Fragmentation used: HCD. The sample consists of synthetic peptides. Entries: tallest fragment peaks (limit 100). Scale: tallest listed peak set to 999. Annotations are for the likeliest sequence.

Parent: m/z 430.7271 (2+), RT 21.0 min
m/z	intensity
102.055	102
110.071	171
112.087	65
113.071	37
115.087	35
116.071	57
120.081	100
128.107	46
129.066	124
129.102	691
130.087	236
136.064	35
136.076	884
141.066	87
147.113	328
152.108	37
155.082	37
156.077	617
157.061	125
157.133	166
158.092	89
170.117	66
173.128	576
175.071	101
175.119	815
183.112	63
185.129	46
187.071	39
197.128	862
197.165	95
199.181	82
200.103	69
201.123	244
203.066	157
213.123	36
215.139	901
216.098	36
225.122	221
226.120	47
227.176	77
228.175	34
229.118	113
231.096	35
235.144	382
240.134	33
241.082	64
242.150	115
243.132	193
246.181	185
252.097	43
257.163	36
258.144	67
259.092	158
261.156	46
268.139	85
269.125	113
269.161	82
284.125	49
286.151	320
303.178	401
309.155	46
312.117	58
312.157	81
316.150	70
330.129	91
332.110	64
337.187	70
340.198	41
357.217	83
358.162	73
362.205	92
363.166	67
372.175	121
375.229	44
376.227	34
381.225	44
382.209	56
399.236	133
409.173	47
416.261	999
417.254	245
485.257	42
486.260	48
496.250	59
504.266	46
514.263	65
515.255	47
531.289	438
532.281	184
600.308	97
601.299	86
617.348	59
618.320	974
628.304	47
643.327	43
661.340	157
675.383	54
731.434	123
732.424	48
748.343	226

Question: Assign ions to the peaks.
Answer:
ion	m/z
y1 +R	175.12
y2 +Q	303.18
y3 +L	416.26
y4 +D	531.29
y5 +S	618.32
b2 +EL	243.13
y1-NH3	158.09
y2-NH3	286.15
y3-NH3	399.24
y4-NH3	514.26
y5-H2O	600.31
y5-NH3	601.30
b2-H2O	225.12
b3-H2O	312.16
a1	102.06
a2	215.14
int LSD	316.15
Imm-R-NH3	112.09

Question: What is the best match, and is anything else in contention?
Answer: {"ELSDLQR": "99%"}